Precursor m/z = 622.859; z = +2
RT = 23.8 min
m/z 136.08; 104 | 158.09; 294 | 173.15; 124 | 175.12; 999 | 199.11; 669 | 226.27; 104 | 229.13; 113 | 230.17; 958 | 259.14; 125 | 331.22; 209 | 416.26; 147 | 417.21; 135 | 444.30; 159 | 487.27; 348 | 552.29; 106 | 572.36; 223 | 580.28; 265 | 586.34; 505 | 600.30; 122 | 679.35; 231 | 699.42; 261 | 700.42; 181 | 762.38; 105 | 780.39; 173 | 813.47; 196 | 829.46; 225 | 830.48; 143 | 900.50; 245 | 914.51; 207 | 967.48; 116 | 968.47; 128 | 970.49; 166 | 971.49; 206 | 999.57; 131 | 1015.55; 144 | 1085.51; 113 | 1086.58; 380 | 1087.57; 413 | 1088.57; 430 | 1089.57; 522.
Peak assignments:
- y1-NH3, 158.09
- y1, 175.12
- y2-NH3, 229.13
- whole tag, 230.17
- b1, 331.22
- y4, 416.26
- b2, 444.30
- b3, 572.36
- b4, 700.42
- b5, 829.46
- b6, 900.50
- y8, 914.51
- b7, 999.57
Best match: (tmt)-TLQQEAVAR
Est. probability: 99%
Bond coverage: 8 of 8
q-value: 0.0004
From protein: Oxysterol-binding protein-related protein 5 (OSBPL5, Q9H0X9)
Location: 732-740
Precursor neutral mass: 1243.703 Da

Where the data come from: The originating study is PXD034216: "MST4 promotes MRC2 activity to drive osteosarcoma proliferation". Organism(s): Homo sapiens. Enzyme: trypsin. Acquisition: HCD on Orbitrap Fusion.